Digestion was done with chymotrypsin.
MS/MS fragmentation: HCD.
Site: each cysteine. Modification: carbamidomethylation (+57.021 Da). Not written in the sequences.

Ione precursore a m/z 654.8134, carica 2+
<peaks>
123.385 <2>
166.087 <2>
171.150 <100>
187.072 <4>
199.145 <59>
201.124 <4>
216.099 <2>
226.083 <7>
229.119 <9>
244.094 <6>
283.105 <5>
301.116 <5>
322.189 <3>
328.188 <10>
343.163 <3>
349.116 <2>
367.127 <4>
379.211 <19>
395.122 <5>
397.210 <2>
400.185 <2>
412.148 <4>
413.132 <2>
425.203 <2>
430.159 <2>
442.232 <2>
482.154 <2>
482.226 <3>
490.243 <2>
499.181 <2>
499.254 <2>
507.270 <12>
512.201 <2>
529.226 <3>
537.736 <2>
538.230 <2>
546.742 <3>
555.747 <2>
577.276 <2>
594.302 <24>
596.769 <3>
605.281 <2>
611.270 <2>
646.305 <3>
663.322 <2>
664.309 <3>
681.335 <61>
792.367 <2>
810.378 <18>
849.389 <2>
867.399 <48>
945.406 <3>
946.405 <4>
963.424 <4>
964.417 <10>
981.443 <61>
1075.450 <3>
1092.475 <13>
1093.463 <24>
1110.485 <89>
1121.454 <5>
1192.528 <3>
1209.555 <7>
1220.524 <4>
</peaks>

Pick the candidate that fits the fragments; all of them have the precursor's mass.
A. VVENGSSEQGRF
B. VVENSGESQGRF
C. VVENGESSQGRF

C, which is VVENGESSQGRF.

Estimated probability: 99%
Interpreted peaks:
y1 166.087
a2 171.150
internal-GE 187.072
b2 199.145
internal-VE-CO 201.124
internal-SQ 216.099
internal-EN-H2O 226.083
internal-VE 229.119
internal-EN 244.094
internal-ENG-H2O 283.105
internal-ENG 301.116
y2 322.189
b3 328.188
internal-VEN 343.163
y3 379.211
internal-VENG 400.185
b4-NH3 425.203
internal-ENGE 430.159
b4 442.232
b5-NH3 482.226
y4-NH3 490.243
b5 499.254
y4 507.270
y10-H2O 2+ 546.742
y10 2+ 555.747
y5-NH3 577.276
y5 594.302
y11-NH3 2+ 596.769
y11 2+ 605.281
b6-NH3 611.270
precursor-NH3 2+ 646.305
y6-H2O 663.322
y6-NH3 664.309
y6 681.335
y7-H2O 792.367
y7 810.378
y8-H2O 849.389
y8 867.399
y9-H2O 963.424
y9-NH3 964.417
y9 981.443
y10-H2O 1092.475
y10-NH3 1093.463
y10 1110.485
y11-NH3 1192.528
y11 1209.555